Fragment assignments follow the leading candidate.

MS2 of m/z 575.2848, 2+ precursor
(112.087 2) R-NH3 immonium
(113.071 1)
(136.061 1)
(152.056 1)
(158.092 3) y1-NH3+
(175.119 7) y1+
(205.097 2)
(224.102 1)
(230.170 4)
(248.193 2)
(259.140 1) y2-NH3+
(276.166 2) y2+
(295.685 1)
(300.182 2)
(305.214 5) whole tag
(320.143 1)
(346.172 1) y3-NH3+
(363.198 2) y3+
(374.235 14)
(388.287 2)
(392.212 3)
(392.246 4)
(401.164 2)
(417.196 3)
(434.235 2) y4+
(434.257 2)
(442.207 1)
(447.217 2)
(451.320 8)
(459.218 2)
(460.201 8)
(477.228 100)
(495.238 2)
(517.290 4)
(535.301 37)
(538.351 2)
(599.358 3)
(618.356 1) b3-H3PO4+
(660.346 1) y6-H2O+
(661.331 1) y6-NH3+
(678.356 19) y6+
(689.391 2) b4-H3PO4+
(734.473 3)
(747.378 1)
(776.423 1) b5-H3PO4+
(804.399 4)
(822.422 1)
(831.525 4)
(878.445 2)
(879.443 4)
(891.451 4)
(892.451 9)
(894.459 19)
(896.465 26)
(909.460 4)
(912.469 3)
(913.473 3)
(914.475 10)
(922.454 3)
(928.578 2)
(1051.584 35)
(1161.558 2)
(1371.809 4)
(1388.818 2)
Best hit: (tmtpro)-S(ph)PFASTR
Confidence in the match: highly likely, 90%
Modifications: a TMTpro tag on the N-terminus and phosphorylation on S1 | Molecular formula: C41[13C]7H78N11[15N]2O17P | Precursor mass error: -0.1 ppm | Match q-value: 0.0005 | Source protein: E3 ubiquitin-protein ligase Praja-1 (Pja1, O55176) | Location: 32-38 | Order not fixed by the main ion series: P2-F3

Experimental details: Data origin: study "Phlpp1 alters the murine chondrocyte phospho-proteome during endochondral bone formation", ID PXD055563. Taxonomy: Mus musculus. Recorded for this sample: material: chondrocytes; extract: phosphopeptide enriched (Fe-NTA); fraction: 08. Digestion was done with trypsin. Tandem mass spectra were obtained on Orbitrap Fusion Lumos.